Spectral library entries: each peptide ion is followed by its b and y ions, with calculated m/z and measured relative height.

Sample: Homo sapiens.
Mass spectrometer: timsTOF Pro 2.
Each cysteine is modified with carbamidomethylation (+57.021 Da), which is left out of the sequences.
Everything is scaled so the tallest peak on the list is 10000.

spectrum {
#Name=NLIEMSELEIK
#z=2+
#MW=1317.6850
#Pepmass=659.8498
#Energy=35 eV
260.197 : 6104 y2
341.218 : 8701 b3
389.239 : 3635 y3
470.261 : 5322 b4
502.324 : 1299 y4
718.398 : 6753 y6
849.439 : 10000 y7
978.481 : 6235 y8
1091.565 : 1428 y9
}

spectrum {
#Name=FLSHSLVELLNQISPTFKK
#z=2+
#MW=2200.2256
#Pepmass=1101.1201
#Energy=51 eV
422.276 : 3765 y3
485.251 : 6587 b4
523.324 : 2471 y4
572.283 : 2942 b5
620.377 : 6353 y5
685.367 : 3176 b6
707.409 : 2942 y6
784.435 : 5649 b7
820.493 : 10000 y7
913.478 : 2825 b8
948.551 : 1177 y8
1026.562 : 3293 b9
1062.594 : 3647 y9
1139.646 : 6821 b10
1175.678 : 5059 y10
1288.762 : 6943 y11
1381.747 : 6118 b12
1417.805 : 1177 y12
1494.832 : 4707 b13
1516.873 : 6704 y13
1581.864 : 1294 b14
}

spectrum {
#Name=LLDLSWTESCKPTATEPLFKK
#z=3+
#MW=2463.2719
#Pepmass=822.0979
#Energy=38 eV
227.175 : 1559 b2
342.202 : 10000 b3
467.274 : 5586 y8²⁺
542.318 : 1299 b5
632.413 : 8960 y5
761.456 : 7012 y6
766.377 : 5845 b13²⁺
868.948 : 3247 y15²⁺
933.540 : 1428 y8
961.988 : 6235 y16²⁺
1005.504 : 4417 y17²⁺
1062.046 : 5586 y18²⁺
1119.559 : 8569 y19²⁺
1131.641 : 1428 y10
}

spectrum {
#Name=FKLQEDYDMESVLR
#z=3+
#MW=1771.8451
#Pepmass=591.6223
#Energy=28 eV
276.171 : 4016 b2
288.203 : 6772 y2
367.697 : 4172 y6²⁺
381.195 : 2913 b6²⁺
387.271 : 1890 y3
389.255 : 1969 b3
474.303 : 6455 y4
517.313 : 8345 b4
520.240 : 3623 b8²⁺
603.346 : 6533 y5
734.387 : 4253 y6
761.383 : 4253 b6
849.413 : 10000 y7
1012.477 : 787 y8
1039.473 : 3464 b8
1170.514 : 787 b9
}

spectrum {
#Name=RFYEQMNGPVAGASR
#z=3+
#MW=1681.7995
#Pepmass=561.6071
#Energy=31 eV
298.645 : 4734 b4²⁺
362.674 : 3965 b5²⁺
390.210 : 7690 y4
461.247 : 10000 y5
467.240 : 4912 b3
513.727 : 3254 b8²⁺
560.315 : 4734 y6
562.253 : 3491 b9²⁺
596.283 : 3608 b4
657.368 : 3787 y7
714.389 : 769 y8
724.341 : 6626 b5
828.432 : 4614 y9
855.382 : 2959 b6
959.473 : 1479 y10
969.425 : 1301 b7
1026.446 : 3433 b8
}

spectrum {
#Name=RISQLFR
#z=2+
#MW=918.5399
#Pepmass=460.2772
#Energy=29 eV
322.187 : 4285 y2
357.224 : 4524 b3
435.271 : 6665 y3
485.283 : 9644 b4
563.330 : 4644 y4
598.367 : 2739 b5
650.362 : 10000 y5
745.436 : 2856 b6
763.446 : 3809 y6
}

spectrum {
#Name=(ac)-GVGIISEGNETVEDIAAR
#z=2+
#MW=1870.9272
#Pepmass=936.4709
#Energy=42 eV
246.156 : 1493 y2
317.193 : 10000 y3
545.304 : 1791 y5
674.347 : 1493 y6
773.415 : 3433 y7
874.463 : 6719 y8
1003.505 : 3879 y9
1117.548 : 1493 y10
1174.570 : 1642 y11
1303.612 : 1791 y12
1390.645 : 8955 y13
1503.729 : 6865 y14
}

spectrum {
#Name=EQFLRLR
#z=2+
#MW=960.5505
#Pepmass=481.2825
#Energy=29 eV
258.108 : 4138 b2
288.203 : 5605 y2
405.177 : 6636 b3
444.304 : 5430 y3
518.261 : 6895 b4
557.388 : 8276 y4
704.457 : 4656 y5
787.446 : 10000 b6
}

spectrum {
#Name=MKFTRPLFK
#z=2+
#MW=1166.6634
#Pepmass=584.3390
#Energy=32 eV
260.143 : 3513 b2
294.181 : 3647 y2
407.211 : 1487 b3
407.265 : 10000 y3
504.318 : 6484 y4
660.419 : 5811 y5
664.360 : 1487 b5
761.467 : 6216 y6
874.497 : 8784 b7
908.535 : 6758 y7
1021.565 : 5137 b8
1036.630 : 8110 y8
}

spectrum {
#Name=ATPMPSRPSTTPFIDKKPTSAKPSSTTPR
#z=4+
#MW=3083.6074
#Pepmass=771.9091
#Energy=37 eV
272.172 : 1931 y2
371.189 : 4070 b7²⁺
373.196 : 9727 y7²⁺
401.185 : 3035 b4
437.243 : 6069 y8²⁺
561.299 : 3311 y5
566.801 : 2137 y11²⁺
615.328 : 10000 y12²⁺
648.331 : 5312 y6
679.375 : 5312 y13²⁺
686.340 : 3862 b13²⁺
743.423 : 4897 y14²⁺
745.384 : 5171 y7
800.936 : 4690 y15²⁺
857.478 : 4346 y16²⁺
873.479 : 690 y8
925.456 : 2759 b9
928.490 : 3311 b17²⁺
931.013 : 1931 y17²⁺
944.516 : 2000 y9
979.539 : 9102 y18²⁺
1026.504 : 2000 b10
1031.548 : 1724 y10
1106.575 : 1586 b21²⁺
1127.551 : 1931 b11
1172.629 : 1793 y22²⁺
1229.648 : 3447 y12
1357.743 : 1448 y13
1456.769 : 2483 y27²⁺
}

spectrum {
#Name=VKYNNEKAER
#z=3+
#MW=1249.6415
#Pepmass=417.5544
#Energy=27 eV
304.162 : 1511 y2
373.693 : 8257 y6²⁺
375.199 : 10000 y3
430.715 : 4419 y7²⁺
503.294 : 5581 y4
576.294 : 4883 y9²⁺
632.336 : 7095 y5
746.379 : 1163 y6
860.422 : 1163 y7
1023.485 : 2791 y8
}

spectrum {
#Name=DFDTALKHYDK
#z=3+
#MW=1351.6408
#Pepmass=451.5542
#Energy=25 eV
262.140 : 1742 y2
402.224 : 6904 y6²⁺
425.203 : 1484 y3
437.743 : 1677 y7²⁺
479.177 : 2581 b4
488.267 : 3032 y8²⁺
545.780 : 5288 y9²⁺
562.262 : 10000 y4
619.314 : 1742 y10²⁺
690.357 : 2129 y5
803.441 : 710 y6
874.478 : 774 y7
}

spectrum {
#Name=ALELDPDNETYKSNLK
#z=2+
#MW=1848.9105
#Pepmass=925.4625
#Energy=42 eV
314.171 : 8501 b3
427.255 : 8125 b4
461.272 : 10000 y4
542.282 : 7373 b5
589.367 : 6377 y5
752.430 : 1250 y6
853.478 : 3750 y7
982.520 : 7124 y8
1096.563 : 1375 y9
1211.590 : 2749 y10
1308.643 : 4751 y11
1423.670 : 8750 y12
1590.728 : 1500 b14
}